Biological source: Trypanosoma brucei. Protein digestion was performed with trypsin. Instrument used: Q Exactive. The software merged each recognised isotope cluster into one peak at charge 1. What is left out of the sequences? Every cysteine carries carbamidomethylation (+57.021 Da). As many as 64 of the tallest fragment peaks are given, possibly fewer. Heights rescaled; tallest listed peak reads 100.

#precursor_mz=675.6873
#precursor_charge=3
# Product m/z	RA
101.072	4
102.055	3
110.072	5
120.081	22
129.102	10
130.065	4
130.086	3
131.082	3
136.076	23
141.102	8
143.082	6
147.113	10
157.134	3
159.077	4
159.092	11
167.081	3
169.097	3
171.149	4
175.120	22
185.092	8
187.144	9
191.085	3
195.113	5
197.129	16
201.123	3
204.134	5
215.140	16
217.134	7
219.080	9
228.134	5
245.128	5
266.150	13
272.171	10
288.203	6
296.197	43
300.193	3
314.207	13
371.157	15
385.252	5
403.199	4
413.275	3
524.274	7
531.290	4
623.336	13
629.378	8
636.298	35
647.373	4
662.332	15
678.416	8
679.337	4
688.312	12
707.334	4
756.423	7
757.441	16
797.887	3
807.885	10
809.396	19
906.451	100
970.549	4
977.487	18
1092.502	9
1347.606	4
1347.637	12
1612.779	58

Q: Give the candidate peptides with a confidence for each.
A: LTVVPPAPSADAPFMEQVR
Probability: 99%

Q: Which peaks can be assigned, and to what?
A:
  175.120 y1
  531.290 y4
  266.150 y4(2+)
  662.332 y5
  809.396 y6
  906.451 y7
  977.487 y8
  1092.502 y9
  1347.637 y12
  1612.779 y15
  215.140 b2
  314.207 b3
  413.275 b4
  678.416 b7
  797.887 y15-H2O(2+)
  197.129 b2-H2O
  296.197 b3-H2O
  187.144 a2
  131.082 SA-CO internal
  141.102 PA-CO internal
  159.077 SA internal
  167.081 PS-H2O internal
  169.097 PA internal
  185.092 PS internal
  195.113 PP internal
  201.123 TV internal
  217.134 PF-CO internal
  228.134 QV internal
  245.128 PF internal
  300.193 TVV internal
  371.157 PSAD internal
  101.072 Q immonium
  102.055 E immonium
  120.081 F immonium